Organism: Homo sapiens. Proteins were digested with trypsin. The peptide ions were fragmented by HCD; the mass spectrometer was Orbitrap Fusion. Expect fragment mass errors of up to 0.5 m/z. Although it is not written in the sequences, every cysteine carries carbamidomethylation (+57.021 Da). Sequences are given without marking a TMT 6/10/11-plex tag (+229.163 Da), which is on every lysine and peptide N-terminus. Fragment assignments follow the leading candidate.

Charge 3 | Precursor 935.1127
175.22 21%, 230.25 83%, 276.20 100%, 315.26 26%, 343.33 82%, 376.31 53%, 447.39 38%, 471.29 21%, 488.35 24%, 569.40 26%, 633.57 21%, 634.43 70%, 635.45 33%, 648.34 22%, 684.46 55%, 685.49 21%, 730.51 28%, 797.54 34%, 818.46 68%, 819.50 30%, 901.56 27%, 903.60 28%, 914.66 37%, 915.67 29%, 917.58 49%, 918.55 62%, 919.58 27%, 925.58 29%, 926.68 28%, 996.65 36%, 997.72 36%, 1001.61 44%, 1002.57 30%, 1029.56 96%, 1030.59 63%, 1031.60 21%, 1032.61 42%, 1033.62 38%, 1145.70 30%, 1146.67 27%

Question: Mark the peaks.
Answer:
* 175.22 = y1 +R
* 276.20 = y2 +T
* 488.35 = y4 +PD
* 648.34 = y5 +C
* 818.46 = y7 +GL
* 917.58 = y8 +V
* 1032.61 = y9 +D
* 1145.70 = y10 +L
* 343.33 = b1 +L
* 569.40 = b3 +PE
* 684.46 = b4 +D
* 901.56 = b6 +CG
* 1029.56 = b7 +Q
* 471.29 = y4-NH3
* 315.26 = a1
* 685.49 = b4 iso1
* 819.50 = y7 iso1
* 1030.59 = b7 iso1
* 1146.67 = y10 iso1

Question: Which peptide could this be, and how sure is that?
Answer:
1. LPEDCGQPGSGPAYLDVGLCPDTR [almost certain]

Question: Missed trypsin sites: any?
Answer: No.

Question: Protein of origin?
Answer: Cartilage intermediate layer protein 2 (CILP2, Q8IUL8), residues 396 to 419.

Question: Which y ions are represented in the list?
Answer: y1, y2, y4, y5, y7, y8, y9 and y10.

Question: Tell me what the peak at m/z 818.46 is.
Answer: m/z 818.46: y7, the last 7 residues (GLCPDTR), charge 1+.